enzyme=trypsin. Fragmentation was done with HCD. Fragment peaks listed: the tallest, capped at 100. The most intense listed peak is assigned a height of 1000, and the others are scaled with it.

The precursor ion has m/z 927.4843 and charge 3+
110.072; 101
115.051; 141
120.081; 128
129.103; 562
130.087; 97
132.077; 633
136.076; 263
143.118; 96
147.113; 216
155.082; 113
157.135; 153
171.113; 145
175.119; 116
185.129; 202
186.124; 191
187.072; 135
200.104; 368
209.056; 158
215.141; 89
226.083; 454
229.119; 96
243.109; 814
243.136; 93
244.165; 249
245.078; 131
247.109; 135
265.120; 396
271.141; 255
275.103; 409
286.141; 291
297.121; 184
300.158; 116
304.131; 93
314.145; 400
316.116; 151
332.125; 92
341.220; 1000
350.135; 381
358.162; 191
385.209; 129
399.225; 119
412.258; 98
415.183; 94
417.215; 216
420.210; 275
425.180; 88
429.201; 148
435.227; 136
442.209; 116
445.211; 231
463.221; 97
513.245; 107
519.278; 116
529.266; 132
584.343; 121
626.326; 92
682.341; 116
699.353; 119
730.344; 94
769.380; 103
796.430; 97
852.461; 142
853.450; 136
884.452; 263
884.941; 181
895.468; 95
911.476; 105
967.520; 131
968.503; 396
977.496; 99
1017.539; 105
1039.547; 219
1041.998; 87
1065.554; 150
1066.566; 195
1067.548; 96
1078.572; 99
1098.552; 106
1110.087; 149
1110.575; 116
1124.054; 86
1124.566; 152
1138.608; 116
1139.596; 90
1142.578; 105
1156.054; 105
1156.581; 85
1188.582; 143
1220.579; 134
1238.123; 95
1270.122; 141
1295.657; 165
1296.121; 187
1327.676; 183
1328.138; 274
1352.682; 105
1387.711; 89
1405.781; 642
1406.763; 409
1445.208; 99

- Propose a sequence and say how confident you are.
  {"EYGLVDAVIDDGKPGLVAPTADATAPPK": 0.99}

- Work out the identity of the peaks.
  - y3, 341.220
- y15, 1405.781
- y1-H2O, 129.103
- b2-H2O, 275.103
- a2, 265.120
- y10, 968.503
- b3, 350.135
- internal VDA, 286.141
- imm(Y), 136.076
- y2, 244.165
- b4-H2O, 445.211
- y11, 1039.547
- y1, 147.113
- y23^2+, 1110.087
- y3^2+, 171.113
- a4, 435.227
- y20^2+, 967.520
- internal GLVD, 385.209
- y6, 584.343
- internal LVDA, 399.225
- y12, 1138.608
- y7-NH3, 682.341
- y4, 412.258
- y1-NH3, 130.087
- b4, 463.221
- b7-H2O, 730.344
- b3-H2O, 332.125

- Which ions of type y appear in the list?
  y1, y2, y3, y4, y6, y10, y11, y12, y15, y20 and y23.

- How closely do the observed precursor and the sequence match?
  Since the calculated m/z is 927.4833, the error works out to +1.1 ppm.

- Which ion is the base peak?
  m/z 341.220, ion y3, the last 3 residues (PPK), charge 1+.